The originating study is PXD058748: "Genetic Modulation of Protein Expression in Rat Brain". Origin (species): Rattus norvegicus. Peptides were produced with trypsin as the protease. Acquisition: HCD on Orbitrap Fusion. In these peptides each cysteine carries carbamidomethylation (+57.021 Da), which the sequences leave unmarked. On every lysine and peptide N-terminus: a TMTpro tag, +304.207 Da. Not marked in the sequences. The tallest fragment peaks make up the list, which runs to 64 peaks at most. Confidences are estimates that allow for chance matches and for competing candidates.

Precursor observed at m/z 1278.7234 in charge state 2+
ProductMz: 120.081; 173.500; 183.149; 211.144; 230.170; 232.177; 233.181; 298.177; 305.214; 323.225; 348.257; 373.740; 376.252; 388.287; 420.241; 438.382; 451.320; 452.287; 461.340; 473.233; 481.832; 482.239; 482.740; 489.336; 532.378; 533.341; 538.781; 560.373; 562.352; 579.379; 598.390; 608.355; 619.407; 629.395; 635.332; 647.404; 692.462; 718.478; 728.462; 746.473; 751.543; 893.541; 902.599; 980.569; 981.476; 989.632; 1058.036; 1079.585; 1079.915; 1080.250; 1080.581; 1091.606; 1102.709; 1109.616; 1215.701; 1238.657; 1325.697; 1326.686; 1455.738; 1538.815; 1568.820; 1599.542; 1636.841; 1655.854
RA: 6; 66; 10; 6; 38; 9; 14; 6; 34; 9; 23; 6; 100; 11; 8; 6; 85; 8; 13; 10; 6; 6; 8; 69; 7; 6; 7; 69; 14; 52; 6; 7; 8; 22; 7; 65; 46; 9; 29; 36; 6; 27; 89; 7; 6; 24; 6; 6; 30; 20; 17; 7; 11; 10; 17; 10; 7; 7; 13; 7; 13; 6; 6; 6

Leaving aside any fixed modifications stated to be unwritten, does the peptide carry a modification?
Negative.

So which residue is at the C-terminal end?
It is lysine (K).

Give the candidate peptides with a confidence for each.
1) ALASVFSEESELSPLLQK (99%)

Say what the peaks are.
120.081 Imm-F
183.149 internal PL-CO
211.144 internal PL
298.177 internal LSP
305.214 cleaved tag
348.257 a1
376.252 b1
451.320 y1
452.287 internal PLLQ
461.340 a2
489.336 b2
532.378 a3
560.373 b3
562.352 y2-NH3
579.379 y2
619.407 a4
629.395 b4-H2O
647.404 b4
692.462 y3
718.478 a5
728.462 b5-H2O
746.473 b5
893.541 b6
902.599 y5
980.569 b7
989.632 y6
1091.606 b8-H2O
1102.709 y7
1109.616 b8
1238.657 b9
1325.697 b10
1636.841 b13-H2O

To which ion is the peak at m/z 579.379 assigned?
The ion y2 gives the peak at m/z 579.379; it corresponds to the last 2 residues (QK), charge 1+.

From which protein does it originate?
Sec1 family domain containing 2 (Scfd2, Q5U2R9), residues 501 to 518; the same sequence is also encoded elsewhere (other genes: 1).